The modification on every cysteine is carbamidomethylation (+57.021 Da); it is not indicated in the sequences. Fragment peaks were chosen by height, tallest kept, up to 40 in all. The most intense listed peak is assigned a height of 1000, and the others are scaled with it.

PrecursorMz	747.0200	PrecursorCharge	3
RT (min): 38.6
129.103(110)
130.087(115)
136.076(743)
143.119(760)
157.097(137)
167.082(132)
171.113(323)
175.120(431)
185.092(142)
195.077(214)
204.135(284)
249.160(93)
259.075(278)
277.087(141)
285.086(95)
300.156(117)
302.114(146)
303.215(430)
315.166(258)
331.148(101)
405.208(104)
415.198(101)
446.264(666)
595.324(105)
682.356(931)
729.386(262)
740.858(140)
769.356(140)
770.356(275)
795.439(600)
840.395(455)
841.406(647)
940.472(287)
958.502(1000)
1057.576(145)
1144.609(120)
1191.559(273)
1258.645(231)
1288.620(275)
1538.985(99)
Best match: GIEM(ox)YNQENSVYLSYEKR (almost certain, 99%)
Chemical formula: C97H147N25O34S | Precursor mass error: +5.3 ppm | Explained intensity: 53% | Bonds covered: 11 of 17 | Protein's organism: Homo sapiens
Peak annotations: 958.502: y_7 | 682.356: y_5 | 143.119: a_2 | 136.076: Y immonium | 795.439: y_6 | 175.120: y_1 | 303.215: y_2 | 171.113: b_2 | 259.075: EM(ox)-H2O internal | 1258.645: y_10 | 1057.576: y_8 | 277.087: EM(ox) internal | 1144.609: y_9 | 300.156: b_3 | 595.324: y_4

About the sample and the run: The sample was prepared from Homo sapiens. Proteins were subjected to digestion with trypsin. Fragmentation by HCD.